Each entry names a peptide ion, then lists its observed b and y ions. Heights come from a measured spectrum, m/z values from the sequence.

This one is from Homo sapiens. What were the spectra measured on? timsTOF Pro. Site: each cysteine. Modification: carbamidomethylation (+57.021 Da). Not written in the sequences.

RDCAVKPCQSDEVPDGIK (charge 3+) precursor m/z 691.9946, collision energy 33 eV
• 272.135/25 "b(2)"
• 317.218/25 "y(3)"
• 414.213/34 "b(7)++"
• 432.166/24 "b(3)"
• 432.245/6 "y(4)"
• 480.238/16 "y(9)++"
• 494.229/48 "b(8)++"
• 503.203/55 "b(4)"
• 529.298/39 "y(5)"
• 544.267/7 "y(10)++"
• 601.774/18 "b(10)++"
• 602.271/77 "b(5)"
• 628.366/38 "y(6)"
• 659.287/23 "b(11)++"
• 672.809/88 "y(12)++"
• 723.809/52 "b(12)++"
• 730.366/100 "b(6)"
• 736.856/26 "y(13)++"
• 757.409/24 "y(7)"
• 773.343/30 "b(13)++"
• 821.869/30 "b(14)++"
• 872.436/25 "y(8)"
• 879.383/29 "b(15)++"
• 907.893/23 "b(16)++"
• 959.438/18 "y(17)++"
• 959.468/24 "y(9)"
• 964.435/16 "b(17)++"
• 1087.527/12 "y(10)"

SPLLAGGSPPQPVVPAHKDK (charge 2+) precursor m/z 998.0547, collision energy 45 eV
• 298.176/48 "b(3)"
• 390.235/12 "y(3)"
• 482.297/57 "b(5)"
• 527.294/28 "y(4)"
• 596.340/100 "b(7)"
• 683.372/85 "b(8)"
• 695.383/62 "y(6)"
• 780.425/38 "b(9)"
• 794.452/14 "y(7)"
• 877.478/35 "b(10)"
• 990.573/26 "y(9)"
• 1312.737/27 "y(12)"
• 1513.812/35 "y(15)"

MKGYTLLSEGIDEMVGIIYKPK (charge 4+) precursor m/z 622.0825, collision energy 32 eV
• 244.166/100 "y(2)"
• 347.683/48 "b(6)++"
• 372.261/38 "y(3)"
• 459.295/24 "y(8)++"
• 480.228/29 "b(4)"
• 512.263/33 "b(9)++"
• 524.815/18 "y(9)++"
• 535.324/89 "y(4)"
• 581.275/7 "b(5)"
• 589.336/21 "y(10)++"
• 646.850/51 "y(11)++"
• 648.408/75 "y(5)"
• 694.359/76 "b(6)"
• 703.392/23 "y(12)++"
• 731.902/54 "y(13)++"
• 761.492/8 "y(6)"
• 796.424/32 "y(14)++"
• 807.443/28 "b(7)"
• 818.513/48 "y(7)"
• 839.940/49 "y(15)++"
• 894.475/13 "b(8)"
• 896.482/17 "y(16)++"
• 917.582/29 "y(8)"
• 1048.622/15 "y(9)"
• 1080.539/14 "b(10)"
• 1177.665/7 "y(10)"
• 1193.623/7 "b(11)"
• 1292.692/15 "y(11)"
• 1462.797/15 "y(13)"

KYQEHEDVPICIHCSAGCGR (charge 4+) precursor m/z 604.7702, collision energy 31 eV
• 232.140/15 "y(2)"
• 275.137/11 "b(4)++"
• 292.166/11 "b(2)"
• 343.666/6 "b(5)++"
• 384.150/27 "y(7)++"
• 392.171/16 "y(3)"
• 408.188/30 "b(6)++"
• 449.193/12 "y(4)"
• 452.679/44 "y(8)++"
• 465.701/56 "b(7)++"
• 509.221/21 "y(9)++"
• 515.235/72 "b(8)++"
• 520.230/35 "y(5)"
• 549.267/13 "b(4)"
• 563.762/20 "b(9)++"
• 589.237/26 "y(10)++"
• 607.262/41 "y(6)"
• 620.304/20 "b(10)++"
• 645.779/16 "y(11)++"
• 686.326/31 "b(5)"
• 694.305/100 "y(12)++"
• 743.839/31 "y(13)++"
• 767.292/80 "y(7)"
• 801.353/20 "y(14)++"
• 904.351/59 "y(8)"
• 930.395/13 "b(7)"
• 1017.435/24 "y(9)"
• 1029.464/5 "b(8)"
• 1177.466/21 "y(10)"

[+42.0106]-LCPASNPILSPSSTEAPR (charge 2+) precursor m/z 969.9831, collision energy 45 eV
• 472.251/100 "y(4)"
• 782.350/93 "b(7)"
• 844.416/84 "y(8)"
• 895.434/54 "b(8)"
• 1044.532/23 "y(10)"
• 1095.550/84 "b(10)"
• 1157.616/45 "y(11)"

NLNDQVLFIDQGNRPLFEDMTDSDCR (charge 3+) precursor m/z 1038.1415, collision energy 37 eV
• 228.134/81 "b(2)"
• 335.150/61 "y(2)"
• 342.177/26 "b(3)"
• 450.177/39 "y(3)"
• 457.204/28 "b(4)"
• 585.263/28 "b(5)"
• 652.236/12 "y(5)"
• 684.331/88 "b(6)"
• 797.415/100 "b(7)"
• 814.413/13 "b(14)++"
• 821.353/55 "y(13)++"
• 944.484/45 "b(8)"
• 1028.428/47 "y(17)++"
• 1057.537/15 "b(18)++"
• 1057.568/14 "b(9)"
• 1084.970/96 "y(18)++"
• 1128.393/69 "y(9)"
• 1158.505/64 "y(19)++"
• 1172.595/13 "b(10)"
• 1215.047/36 "y(20)++"
• 1264.581/84 "y(21)++"
• 1328.610/84 "y(22)++"
• 1386.124/48 "y(23)++"
• 1389.637/24 "b(24)++"
• 1443.145/27 "y(24)++"

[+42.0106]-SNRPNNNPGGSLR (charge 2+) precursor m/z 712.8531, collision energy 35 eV
• 400.194/29 "b(3)"
• 586.331/55 "y(6)"
• 700.374/67 "y(7)"
• 725.333/37 "b(6)"
• 814.417/47 "y(8)"
• 839.375/100 "b(7)"
• 928.460/60 "y(9)"
• 993.450/56 "b(9)"
• 1025.512/34 "y(10)"
• 1181.613/70 "y(11)"
• 1250.587/14 "b(12)"

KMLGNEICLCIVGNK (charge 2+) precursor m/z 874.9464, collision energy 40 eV
• 318.177/49 "y(3)"
• 417.246/33 "y(4)"
• 530.330/63 "y(5)"
• 673.334/100 "b(6)"
• 690.360/15 "y(6)"
• 946.448/29 "b(8)"
• 963.475/55 "y(8)"
• 1076.559/65 "y(9)"
• 1376.666/37 "y(12)"
• 1489.750/68 "y(13)"